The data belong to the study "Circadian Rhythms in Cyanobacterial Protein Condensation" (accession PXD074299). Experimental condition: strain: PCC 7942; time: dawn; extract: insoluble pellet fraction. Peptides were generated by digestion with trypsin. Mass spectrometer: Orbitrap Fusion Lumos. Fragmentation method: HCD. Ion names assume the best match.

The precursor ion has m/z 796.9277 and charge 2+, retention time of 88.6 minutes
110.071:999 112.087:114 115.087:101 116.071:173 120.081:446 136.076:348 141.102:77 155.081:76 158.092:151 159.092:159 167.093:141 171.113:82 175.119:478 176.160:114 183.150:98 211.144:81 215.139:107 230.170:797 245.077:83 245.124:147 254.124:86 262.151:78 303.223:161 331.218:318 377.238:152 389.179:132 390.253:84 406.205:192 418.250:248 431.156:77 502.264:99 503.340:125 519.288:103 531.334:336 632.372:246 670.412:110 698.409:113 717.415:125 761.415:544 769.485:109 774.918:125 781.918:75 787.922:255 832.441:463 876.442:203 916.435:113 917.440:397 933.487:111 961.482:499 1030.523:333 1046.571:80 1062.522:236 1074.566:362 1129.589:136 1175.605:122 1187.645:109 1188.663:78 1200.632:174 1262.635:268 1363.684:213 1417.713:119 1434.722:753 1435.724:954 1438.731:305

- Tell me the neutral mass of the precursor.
  Applying (m/z − 1.00728) × 2 yields 1591.841 Da.

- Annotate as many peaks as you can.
  175.119  y1 +R
262.151  y2 +S
406.205  y4 +GS
519.288  y5 +I
632.372  y6 +L
761.415  y7 +E
876.442  y8 +D
1062.522  y9 +W
1175.605  y10 +L
1262.635  y11 +S
331.218  b1 +(tmt)-T
418.250  b2 +S
531.334  b3 +L
717.415  b4 +W
832.441  b5 +D
961.482  b6 +E
1074.566  b7 +L
1187.645  b8 +I
158.092  y1-NH3
245.124  y2-NH3
389.179  y4-NH3
502.264  y5-NH3
303.223  a1
390.253  a2
503.340  a3
933.487  a6
1046.571  a7
787.922  parent-H2O^2
171.113  int IG
245.077  int DE
431.156  int WDE
112.087  immonium R-NH3
159.092  immonium W
230.170  whole tag
1188.663  b8+i

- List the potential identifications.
  (tmt)-TSLWDELIGSSR (prob. 99%)

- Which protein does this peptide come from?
  ATPase (SEA0032, Q8GIU0), residues 109 to 120.

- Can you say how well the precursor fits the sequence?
  The deviation from the calculated m/z of 796.9277 is 0.0 ppm.

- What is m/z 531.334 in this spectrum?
  At m/z 531.334 the ion is b3, which denotes the first 3 residues (TSL), charge 1+.